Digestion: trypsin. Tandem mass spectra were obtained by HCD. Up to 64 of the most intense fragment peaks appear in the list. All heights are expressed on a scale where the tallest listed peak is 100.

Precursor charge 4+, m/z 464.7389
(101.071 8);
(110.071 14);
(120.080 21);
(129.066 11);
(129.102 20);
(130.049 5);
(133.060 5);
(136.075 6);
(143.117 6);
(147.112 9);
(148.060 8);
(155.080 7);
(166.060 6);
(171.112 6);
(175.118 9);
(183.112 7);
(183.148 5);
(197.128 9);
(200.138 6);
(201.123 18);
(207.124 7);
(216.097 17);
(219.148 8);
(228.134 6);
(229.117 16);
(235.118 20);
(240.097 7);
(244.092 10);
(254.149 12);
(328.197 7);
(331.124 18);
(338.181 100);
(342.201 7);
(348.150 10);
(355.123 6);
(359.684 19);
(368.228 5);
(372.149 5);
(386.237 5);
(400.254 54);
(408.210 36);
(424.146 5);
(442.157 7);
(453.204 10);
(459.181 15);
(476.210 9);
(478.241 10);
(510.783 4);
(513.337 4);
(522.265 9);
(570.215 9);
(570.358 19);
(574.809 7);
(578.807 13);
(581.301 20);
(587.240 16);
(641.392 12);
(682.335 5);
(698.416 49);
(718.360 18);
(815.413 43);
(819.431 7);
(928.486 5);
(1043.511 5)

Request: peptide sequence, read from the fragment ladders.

The 4+ precursor ion, m/z 464.7389, has neutral mass 1854.926 Da.

Starting from water plus a proton (19.018), the y series reads from the C-terminus:
y1 175.118: +156.100 = R
y2 338.181: +163.063 = Y
y3 453.204: +115.023 = D
y4 581.301: +128.097 = K
y5 718.360: +137.059 = H
y6 815.413: +97.053 = P
Remaining mass between the last y ion and MH+: 1040.52 = an unread stretch

b ladder (N-terminus first), start = proton (1.007):
b2 216.097: +215.090 = possibly N + T, or Q + S (order not shown)
b3 331.124: +115.027 = D
b4 459.181: +128.057 = Q
b5 587.240: +128.059 = Q

The complement of y 815.413 lies 454.29 from b 587.240: an unread stretch

These singly charged ions give only part of the sequence: [215.090]DQQ[454.29]PHKDYR.

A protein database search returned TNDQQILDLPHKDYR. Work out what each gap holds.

Gap 215.090 -> TN (215.091)
Gap 454.29 -> ILDL (454.279)
Whole peptide: calculated 1854.922 Da, measured 1854.926.

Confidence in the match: high
Assignments: y2 338.181; y6 815.413; y6 2+ 408.210; y4 581.301; internal PH 235.118; y5 2+ 359.684; b3 331.124; y5 718.360; internal LD-CO 201.123; b2 216.097; b5 587.240; internal LD 229.117; b4 459.181; immonium H 110.071; y9 2+ 578.807; y3 453.204; internal DQ 244.092; internal PHKD 478.241; y1 175.118; b5-NH3 570.215; y8 2+ 522.265; immonium Q 101.071; internal PH-CO 207.124; internal ILD 342.201; b4-NH3 442.157; immonium Y 136.075; internal DQQ 372.149